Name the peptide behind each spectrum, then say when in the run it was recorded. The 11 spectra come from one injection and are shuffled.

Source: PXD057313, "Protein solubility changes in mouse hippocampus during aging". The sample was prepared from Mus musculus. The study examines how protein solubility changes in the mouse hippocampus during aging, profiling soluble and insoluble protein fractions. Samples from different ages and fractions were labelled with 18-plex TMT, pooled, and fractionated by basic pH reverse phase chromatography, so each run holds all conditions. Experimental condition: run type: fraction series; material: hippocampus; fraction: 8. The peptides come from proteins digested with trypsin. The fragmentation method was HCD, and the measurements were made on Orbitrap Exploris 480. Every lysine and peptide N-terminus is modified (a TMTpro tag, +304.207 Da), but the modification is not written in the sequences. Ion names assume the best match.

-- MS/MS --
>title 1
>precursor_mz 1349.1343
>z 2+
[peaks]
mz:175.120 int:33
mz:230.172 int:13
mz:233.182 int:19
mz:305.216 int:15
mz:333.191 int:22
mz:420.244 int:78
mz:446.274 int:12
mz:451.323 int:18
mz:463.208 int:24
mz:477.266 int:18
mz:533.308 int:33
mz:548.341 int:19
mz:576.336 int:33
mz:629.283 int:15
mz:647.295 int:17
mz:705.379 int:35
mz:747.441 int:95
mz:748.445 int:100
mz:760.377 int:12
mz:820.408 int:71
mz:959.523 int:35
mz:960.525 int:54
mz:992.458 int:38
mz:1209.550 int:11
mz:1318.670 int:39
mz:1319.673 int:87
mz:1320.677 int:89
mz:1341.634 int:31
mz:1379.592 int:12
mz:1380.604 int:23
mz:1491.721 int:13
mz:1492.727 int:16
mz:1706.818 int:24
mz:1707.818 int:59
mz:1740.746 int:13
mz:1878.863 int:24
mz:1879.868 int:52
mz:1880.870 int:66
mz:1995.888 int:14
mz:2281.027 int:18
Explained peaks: 175.120 -> y1 +R | 333.191 -> y3 +AS | 446.274 -> y4 +I | 533.308 -> y5 +S | 747.441 -> y7 +TI | 959.523 -> y9 +PD | 1318.670 -> y13 | 420.244 -> b1 +D | 477.266 -> b2 +G | 576.336 -> b3 +V | 705.379 -> b4 +E | 820.408 -> b5 +D | 992.458 -> b7 +GD | 1379.592 -> b11 | 548.341 -> a3 | 305.216 -> whole tag
Sequence: DGVEDGDSQGDGSSQPDTISIASR
Chance of being right: 99%
RT (min): 87.4

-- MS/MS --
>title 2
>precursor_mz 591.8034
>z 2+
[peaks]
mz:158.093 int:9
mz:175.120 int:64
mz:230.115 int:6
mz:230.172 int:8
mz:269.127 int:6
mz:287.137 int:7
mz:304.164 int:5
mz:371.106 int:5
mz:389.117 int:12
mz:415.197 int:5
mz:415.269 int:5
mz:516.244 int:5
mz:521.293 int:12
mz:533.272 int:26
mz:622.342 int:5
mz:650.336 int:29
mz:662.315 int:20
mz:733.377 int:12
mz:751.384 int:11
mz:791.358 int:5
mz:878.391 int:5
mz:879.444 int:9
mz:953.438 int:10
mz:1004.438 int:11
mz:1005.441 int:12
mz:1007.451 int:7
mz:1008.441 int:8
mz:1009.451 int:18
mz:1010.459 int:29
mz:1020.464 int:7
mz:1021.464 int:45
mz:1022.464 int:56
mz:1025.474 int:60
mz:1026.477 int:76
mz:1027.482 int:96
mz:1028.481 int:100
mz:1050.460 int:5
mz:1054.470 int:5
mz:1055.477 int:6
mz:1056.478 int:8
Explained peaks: 175.120 -> y1 +R | 304.164 -> y2 +E | 533.272 -> y4 +TQ | 662.315 -> y5 +E | 791.358 -> y6 +E | 521.293 -> b2 +SE | 650.336 -> b3 +E | 751.384 -> b4 +T | 879.444 -> b5 +Q | 158.093 -> y1-NH3 | 287.137 -> y2-NH3 | 415.197 -> y3-NH3 | 516.244 -> y4-NH3 | 733.377 -> b4-H2O | 622.342 -> a3
Sequence: SEETQER
Chance of being right: 99%
RT (min): 10.9

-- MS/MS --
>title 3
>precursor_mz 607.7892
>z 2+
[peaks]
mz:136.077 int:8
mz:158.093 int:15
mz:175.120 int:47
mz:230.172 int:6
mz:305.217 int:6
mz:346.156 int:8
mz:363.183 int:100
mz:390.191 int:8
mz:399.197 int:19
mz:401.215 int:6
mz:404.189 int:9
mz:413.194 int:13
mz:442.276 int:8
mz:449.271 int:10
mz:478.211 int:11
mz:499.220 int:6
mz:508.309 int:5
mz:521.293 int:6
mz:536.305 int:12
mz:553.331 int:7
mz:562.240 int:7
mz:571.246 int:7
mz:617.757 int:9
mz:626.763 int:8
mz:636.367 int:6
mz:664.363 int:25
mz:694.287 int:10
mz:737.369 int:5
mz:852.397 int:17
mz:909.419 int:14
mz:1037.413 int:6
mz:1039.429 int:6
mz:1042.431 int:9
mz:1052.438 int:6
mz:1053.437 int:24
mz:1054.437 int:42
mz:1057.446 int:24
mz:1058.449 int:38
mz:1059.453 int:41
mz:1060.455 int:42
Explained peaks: 175.120 -> y1 +R | 363.183 -> y3 +GM | 478.211 -> y4 +D | 694.287 -> y6 +SE | 521.293 -> b2 +SE | 737.369 -> b4 +SE | 852.397 -> b5 +D | 909.419 -> b6 +G | 158.093 -> y1-NH3 | 346.156 -> y3-NH3 | 305.217 -> whole tag
Sequence: SESEDGMR
Chance of being right: 99%
RT (min): 15.7

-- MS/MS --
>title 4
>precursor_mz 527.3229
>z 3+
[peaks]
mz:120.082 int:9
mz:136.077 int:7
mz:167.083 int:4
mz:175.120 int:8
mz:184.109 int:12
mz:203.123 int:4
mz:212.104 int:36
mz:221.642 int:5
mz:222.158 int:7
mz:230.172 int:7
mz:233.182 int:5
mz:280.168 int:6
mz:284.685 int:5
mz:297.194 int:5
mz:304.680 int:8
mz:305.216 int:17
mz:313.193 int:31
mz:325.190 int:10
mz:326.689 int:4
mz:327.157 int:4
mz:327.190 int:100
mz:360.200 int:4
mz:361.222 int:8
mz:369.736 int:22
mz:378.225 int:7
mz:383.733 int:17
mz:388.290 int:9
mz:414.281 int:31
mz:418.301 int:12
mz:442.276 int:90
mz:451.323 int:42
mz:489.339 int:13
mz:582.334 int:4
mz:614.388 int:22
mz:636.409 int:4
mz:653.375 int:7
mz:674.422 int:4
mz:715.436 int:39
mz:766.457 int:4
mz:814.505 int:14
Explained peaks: 451.323 -> y1 +K | 614.388 -> y2 +Y | 715.436 -> y3 +T | 814.505 -> y4 +V | 442.276 -> b1 +H | 221.642 -> b1++ | 653.375 -> b3 +PN | 327.190 -> b3++ | 766.457 -> b4 +I | 383.733 -> b4++ | 414.281 -> a1 | 184.109 -> PN-CO internal | 212.104 -> PN internal | 325.190 -> PNI internal | 136.077 -> Y immonium | 305.216 -> whole tag
Sequence: HPNIVTYK
Chance of being right: 99%
RT (min): 68.1

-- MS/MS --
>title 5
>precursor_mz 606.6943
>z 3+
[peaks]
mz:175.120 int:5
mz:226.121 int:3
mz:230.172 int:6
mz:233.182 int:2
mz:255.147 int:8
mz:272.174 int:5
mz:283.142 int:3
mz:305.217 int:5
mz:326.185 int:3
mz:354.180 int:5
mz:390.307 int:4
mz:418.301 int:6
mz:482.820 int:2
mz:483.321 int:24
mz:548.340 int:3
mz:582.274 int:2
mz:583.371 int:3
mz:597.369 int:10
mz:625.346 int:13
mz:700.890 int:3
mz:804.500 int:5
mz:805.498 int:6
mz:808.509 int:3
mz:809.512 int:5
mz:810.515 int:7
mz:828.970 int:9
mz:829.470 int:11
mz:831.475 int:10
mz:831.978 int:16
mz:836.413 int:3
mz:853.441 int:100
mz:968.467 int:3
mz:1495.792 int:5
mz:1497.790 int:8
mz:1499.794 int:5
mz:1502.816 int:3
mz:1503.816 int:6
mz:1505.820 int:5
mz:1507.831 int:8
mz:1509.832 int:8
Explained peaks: 175.120 -> y1 +R | 272.174 -> y2 +P | 625.346 -> y6 | 853.441 -> y8 +PM | 968.467 -> y9 +D | 700.890 -> y10++ +K | 418.301 -> b1 +I | 483.321 -> b3++ +KD | 597.369 -> b5++ +PM | 255.147 -> y2-NH3 | 326.185 -> y3-NH3 | 836.413 -> y8-NH3 | 390.307 -> a1 | 226.121 -> PQ internal | 283.142 -> PQG internal | 354.180 -> PQGA internal | 548.340 -> KD internal | 582.274 -> PMPQGA internal | 305.217 -> whole tag
Sequence: IKDPMPQGAPR
Chance of being right: 99%
RT (min): 84.2

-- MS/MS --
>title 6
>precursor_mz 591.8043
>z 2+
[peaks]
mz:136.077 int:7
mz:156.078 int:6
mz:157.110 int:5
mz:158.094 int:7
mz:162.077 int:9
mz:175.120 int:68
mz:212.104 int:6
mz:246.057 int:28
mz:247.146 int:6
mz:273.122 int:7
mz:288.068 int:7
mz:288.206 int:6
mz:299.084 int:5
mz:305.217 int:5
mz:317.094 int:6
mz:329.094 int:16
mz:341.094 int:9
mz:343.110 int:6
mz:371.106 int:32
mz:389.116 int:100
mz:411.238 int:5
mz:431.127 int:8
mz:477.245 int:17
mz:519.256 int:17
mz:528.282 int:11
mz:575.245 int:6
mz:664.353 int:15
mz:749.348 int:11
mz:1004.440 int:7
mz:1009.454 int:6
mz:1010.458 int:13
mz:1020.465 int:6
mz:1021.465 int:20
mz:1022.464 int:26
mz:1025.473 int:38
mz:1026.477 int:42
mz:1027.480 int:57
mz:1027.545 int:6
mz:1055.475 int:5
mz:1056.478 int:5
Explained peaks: 175.120 -> y1 +R | 519.256 -> y4 +TQD | 749.348 -> y6 +TE | 664.353 -> b3 +ETE | 157.110 -> y1-H2O | 158.094 -> y1-NH3 | 273.122 -> y2-NH3 | 305.217 -> whole tag
Sequence: ETETQDR
Chance of being right: 90%
RT (min): 11.3

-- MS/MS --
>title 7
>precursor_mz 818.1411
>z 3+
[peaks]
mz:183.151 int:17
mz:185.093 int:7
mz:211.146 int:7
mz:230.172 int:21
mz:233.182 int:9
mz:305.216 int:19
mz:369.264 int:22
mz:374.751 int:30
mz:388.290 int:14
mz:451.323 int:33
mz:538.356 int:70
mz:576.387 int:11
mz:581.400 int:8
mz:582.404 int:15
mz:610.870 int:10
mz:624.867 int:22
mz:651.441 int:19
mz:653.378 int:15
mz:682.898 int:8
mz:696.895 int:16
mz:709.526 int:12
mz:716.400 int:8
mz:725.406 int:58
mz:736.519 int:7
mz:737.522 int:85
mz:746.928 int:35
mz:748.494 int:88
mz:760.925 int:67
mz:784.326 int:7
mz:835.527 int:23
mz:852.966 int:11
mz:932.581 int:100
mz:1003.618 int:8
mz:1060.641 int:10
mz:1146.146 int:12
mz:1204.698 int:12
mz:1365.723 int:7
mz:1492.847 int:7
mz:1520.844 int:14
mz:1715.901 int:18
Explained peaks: 451.323 -> y1 +K | 538.356 -> y2 +S | 651.441 -> y3 +L | 748.494 -> y4 +P | 374.751 -> y4++ | 835.527 -> y5 +S | 932.581 -> y6 +P | 1003.618 -> y7 +A | 1060.641 -> y8 +G | 1204.698 -> y10 +GS | 1715.901 -> y15 | 737.522 -> b1 +K | 369.264 -> b1++ | 624.867 -> b6++ | 653.378 -> b7++ +G | 696.895 -> b8++ +S | 725.406 -> b9++ +G | 1520.844 -> b10 +A | 760.925 -> b10++ | 852.966 -> b12++ +PS | 716.400 -> b9-H2O++ | 709.526 -> a1 | 1492.847 -> a10 | 183.151 -> PL-CO internal | 185.093 -> PS internal | 211.146 -> PL internal | 305.216 -> whole tag
Sequence: KPGNNEGSGAPSPLSK
Chance of being right: 99%
RT (min): 83.8

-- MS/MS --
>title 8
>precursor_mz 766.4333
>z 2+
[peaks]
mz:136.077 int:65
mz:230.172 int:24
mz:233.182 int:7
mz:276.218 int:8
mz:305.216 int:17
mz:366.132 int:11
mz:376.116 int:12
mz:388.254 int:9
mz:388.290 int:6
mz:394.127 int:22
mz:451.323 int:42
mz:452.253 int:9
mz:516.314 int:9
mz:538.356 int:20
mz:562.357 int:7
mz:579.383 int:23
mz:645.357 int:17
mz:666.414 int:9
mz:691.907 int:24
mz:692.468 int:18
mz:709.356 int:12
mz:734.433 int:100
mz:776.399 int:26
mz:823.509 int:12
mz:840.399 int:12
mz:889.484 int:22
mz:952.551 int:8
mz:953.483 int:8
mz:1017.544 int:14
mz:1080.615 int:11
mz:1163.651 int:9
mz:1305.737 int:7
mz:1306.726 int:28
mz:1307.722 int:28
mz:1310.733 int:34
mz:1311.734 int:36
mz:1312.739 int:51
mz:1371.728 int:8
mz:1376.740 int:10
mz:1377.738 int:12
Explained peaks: 451.323 -> y1 +K | 579.383 -> y2 +Q | 692.468 -> y3 +L | 823.509 -> y4 +M | 952.551 -> y5 +E | 1080.615 -> y6 +Q | 452.253 -> b1 +M[Oxidation] | 709.356 -> b3 +QE | 840.399 -> b4 +M | 953.483 -> b5 +L | 562.357 -> y2-NH3 | 516.314 -> b2-CH4SO | 645.357 -> b3-CH4SO | 776.399 -> b4-CH4SO | 889.484 -> b5-CH4SO | 1017.544 -> b6-CH4SO | 734.433 -> prec-CH4SO++ | 305.216 -> whole tag
Sequence: M[Oxidation]QEMLQK
Chance of being right: 99%
RT (min): 74.5

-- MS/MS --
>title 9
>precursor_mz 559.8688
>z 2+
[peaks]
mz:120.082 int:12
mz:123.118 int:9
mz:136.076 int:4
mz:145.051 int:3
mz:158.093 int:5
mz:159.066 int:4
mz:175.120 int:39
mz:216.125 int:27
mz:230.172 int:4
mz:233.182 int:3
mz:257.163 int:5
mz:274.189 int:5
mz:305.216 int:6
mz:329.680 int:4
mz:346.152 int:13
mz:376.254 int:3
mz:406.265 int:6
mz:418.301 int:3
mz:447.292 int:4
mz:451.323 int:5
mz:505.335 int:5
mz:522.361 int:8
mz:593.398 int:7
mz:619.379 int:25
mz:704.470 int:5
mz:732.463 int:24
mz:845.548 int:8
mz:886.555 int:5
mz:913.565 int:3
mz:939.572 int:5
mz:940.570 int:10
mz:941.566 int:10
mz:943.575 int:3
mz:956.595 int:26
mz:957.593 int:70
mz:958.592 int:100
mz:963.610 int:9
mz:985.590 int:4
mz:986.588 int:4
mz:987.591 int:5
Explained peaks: 175.120 -> y1 +R | 274.189 -> y2 +V | 406.265 -> b1 +T | 505.335 -> b2 +V | 619.379 -> b3 +N | 732.463 -> b4 +L | 845.548 -> b5 +L | 158.093 -> y1-NH3 | 257.163 -> y2-NH3 | 704.470 -> a4 | 305.216 -> whole tag
Sequence: TVNLLVR
Chance of being right: 99%
RT (min): 88.9

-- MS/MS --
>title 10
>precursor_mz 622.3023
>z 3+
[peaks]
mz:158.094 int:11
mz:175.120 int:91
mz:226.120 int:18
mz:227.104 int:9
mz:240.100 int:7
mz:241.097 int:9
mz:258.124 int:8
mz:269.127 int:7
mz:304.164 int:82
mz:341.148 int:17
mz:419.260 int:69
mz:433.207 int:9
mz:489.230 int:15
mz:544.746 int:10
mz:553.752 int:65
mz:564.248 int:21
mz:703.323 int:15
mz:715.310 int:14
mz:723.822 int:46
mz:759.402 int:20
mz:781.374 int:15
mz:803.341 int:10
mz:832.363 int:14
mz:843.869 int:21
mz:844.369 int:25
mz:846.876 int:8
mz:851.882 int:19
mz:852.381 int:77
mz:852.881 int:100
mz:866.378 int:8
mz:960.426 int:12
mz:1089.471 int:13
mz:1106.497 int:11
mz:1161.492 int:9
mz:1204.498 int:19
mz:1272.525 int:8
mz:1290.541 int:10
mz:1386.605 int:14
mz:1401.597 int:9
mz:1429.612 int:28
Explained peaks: 175.120 -> y1 +R | 304.164 -> y2 +E | 433.207 -> y3 +E | 564.248 -> y4 +M | 489.230 -> y7++ +QER | 1106.497 -> y8 +E | 553.752 -> y8++ | 723.822 -> y11++ +PQD | 419.260 -> b1 +N | 759.402 -> b4 +PQD | 781.374 -> b10++ | 158.094 -> y1-NH3 | 703.323 -> y5-NH3 | 832.363 -> y6-NH3 | 960.426 -> y7-NH3 | 1089.471 -> y8-NH3 | 544.746 -> y8-H2O++ | 1204.498 -> y9-NH3 | 1429.612 -> y11-NH3 | 715.310 -> y11-NH3++ | 226.120 -> PQ internal | 341.148 -> PQD internal
Sequence: NPQDEQERMEER
Chance of being right: 99%
RT (min): 25.4

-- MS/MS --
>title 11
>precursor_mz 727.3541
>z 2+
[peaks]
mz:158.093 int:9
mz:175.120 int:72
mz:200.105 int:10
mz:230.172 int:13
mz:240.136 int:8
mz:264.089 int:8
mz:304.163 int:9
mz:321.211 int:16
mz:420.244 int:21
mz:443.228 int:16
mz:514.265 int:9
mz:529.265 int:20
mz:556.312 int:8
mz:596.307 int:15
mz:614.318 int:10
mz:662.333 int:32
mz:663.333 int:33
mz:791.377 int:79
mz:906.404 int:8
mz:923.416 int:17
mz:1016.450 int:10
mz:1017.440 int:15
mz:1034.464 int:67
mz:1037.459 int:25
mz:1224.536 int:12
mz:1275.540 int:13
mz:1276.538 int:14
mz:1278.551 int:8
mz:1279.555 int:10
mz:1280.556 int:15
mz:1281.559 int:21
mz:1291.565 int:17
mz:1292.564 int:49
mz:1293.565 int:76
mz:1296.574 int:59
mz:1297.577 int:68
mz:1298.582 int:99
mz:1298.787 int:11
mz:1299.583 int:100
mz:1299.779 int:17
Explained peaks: 175.120 -> y1 +R | 304.163 -> y2 +E | 662.333 -> y5 +MNL | 791.377 -> y6 +E | 906.404 -> y7 +D | 1034.464 -> y8 +Q | 420.244 -> b1 +D | 663.333 -> b3 +QD | 923.416 -> b5 +EM | 1037.459 -> b6 +N | 158.093 -> y1-NH3 | 514.265 -> y4-NH3 | 1016.450 -> y8-H2O | 1017.440 -> y8-NH3
Sequence: DQDEMNLER
Chance of being right: 99%
RT (min): 52.0